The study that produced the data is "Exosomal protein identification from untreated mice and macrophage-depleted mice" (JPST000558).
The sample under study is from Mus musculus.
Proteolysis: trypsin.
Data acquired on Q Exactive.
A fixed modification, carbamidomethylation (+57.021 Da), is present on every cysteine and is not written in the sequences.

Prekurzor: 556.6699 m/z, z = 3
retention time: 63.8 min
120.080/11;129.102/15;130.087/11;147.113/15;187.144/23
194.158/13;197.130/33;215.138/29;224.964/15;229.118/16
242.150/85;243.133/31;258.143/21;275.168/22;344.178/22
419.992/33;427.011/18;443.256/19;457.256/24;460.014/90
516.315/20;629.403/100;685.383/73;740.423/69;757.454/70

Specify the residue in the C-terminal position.
Lysine, K.

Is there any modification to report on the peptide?
The answer is no.

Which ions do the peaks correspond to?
[(147.113, "y1+"), (275.168, "y2+"), (516.315, "y4+"), (629.403, "y5+"), (757.454, "y6+"), (215.138, "b2+"), (685.383, "b6+"), (129.102, "y1-H2O+"), (130.087, "y1-NH3+"), (258.143, "y2-NH3+"), (740.423, "y6-NH3+"), (197.130, "b2-H2O+"), (187.144, "a2+"), (229.118, "int. EV"), (242.150, "int. LQ"), (243.133, "int. LE")]

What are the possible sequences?
LTLEVELLQLQIQK
Posterior probability: 99%

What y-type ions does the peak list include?
y1, y2, y4, y5 and y6.

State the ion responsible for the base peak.
The peak at m/z 629.403 is assigned to y5+, which represents the last 5 residues (LQIQK), charge 1+.

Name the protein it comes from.
C4b-binding protein (C4bpa, P08607), residues 449 to 462 (not unique: other genes encoding it, 1).